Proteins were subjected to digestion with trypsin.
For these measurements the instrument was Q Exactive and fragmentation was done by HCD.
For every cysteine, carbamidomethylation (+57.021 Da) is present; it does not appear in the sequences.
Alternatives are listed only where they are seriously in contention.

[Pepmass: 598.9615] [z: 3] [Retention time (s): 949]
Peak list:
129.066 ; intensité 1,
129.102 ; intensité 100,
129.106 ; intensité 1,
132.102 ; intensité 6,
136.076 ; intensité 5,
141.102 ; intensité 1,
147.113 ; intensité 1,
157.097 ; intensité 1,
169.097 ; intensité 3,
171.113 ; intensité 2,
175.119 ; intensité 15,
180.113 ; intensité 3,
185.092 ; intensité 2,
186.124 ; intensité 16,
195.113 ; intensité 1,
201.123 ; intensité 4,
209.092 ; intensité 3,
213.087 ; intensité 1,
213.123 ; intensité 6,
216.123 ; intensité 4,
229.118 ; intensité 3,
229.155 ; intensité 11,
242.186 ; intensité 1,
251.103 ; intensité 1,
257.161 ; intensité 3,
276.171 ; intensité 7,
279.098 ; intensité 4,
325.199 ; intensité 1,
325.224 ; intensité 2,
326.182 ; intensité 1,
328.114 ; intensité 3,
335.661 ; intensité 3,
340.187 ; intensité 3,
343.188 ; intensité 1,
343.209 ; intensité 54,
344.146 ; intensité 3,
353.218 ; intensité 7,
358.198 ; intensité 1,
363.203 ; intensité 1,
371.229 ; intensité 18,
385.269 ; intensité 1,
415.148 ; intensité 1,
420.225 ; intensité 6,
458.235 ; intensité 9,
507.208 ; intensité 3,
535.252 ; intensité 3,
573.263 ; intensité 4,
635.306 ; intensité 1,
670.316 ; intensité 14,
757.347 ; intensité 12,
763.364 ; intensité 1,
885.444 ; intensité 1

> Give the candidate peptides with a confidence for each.
AGKYDLDFKSPDDPAR - 99%

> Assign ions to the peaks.
y1 at 175.12, y3 at 343.21, y4 at 458.24, y5 at 573.26, y6 at 670.32, y6++ at 335.66, y7 at 757.35, y8 at 885.44, b2 at 129.07, b3 at 257.16, b4 at 420.23, b5 at 535.25, b7 at 763.36, y3-H2O at 325.20, y3-NH3 at 326.18, int PDD at 328.11, int DLD at 344.15, int FKS at 363.20, int SPDD at 415.15, int YDLD at 507.21, immonium Y at 136.08

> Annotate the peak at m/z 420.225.
That's b4 at m/z 420.225, in other words the first 4 residues (AGKY), charge 1+.

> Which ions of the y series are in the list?
y1, y3, y4, y5, y6, y7 and y8.

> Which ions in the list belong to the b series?
b2, b3, b4, b5 and b7.

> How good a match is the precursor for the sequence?
Against the calculated m/z of 598.9601, the error is +2.4 ppm.